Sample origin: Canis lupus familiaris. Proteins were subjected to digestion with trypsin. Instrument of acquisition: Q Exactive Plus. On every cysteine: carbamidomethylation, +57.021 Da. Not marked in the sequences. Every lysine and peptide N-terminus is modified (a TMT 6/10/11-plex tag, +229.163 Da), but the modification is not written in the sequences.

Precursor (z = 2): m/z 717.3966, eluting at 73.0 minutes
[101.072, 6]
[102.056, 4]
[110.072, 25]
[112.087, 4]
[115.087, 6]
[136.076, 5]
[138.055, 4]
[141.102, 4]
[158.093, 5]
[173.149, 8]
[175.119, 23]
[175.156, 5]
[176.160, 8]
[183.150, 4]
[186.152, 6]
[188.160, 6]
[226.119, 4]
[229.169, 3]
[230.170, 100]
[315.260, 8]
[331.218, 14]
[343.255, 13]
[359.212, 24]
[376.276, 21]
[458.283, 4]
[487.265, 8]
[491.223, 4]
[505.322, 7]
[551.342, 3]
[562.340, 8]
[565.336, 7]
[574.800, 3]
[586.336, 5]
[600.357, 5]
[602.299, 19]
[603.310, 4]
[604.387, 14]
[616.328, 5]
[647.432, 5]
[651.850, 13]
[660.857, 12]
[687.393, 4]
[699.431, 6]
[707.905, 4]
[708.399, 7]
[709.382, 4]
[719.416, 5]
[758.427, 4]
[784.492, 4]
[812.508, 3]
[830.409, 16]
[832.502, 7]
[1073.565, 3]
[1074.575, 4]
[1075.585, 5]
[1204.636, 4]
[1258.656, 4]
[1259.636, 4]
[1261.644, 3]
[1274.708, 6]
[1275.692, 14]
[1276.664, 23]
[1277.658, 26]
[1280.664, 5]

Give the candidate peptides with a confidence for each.
1. EQDIDKDL, probability 99%

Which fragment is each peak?
230.17 = whole tag, 359.21 = b1, 602.30 = b3, 830.41 = b5, 331.22 = a1, 604.39 = y3, 651.85 = b7(2+), 708.40 = prec-H2O(2+), 832.50 = y5, 101.07 = immonium Q, 719.42 = y4, 1075.59 = y7, 102.06 = immonium E

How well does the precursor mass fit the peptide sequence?
Error -2.0 ppm vs. calculated m/z 717.3980.

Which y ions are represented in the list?
y3, y4, y5 and y7.

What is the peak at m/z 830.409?
The signal at m/z 830.409 is annotated b5: the first 5 residues (EQDID), charge 1+.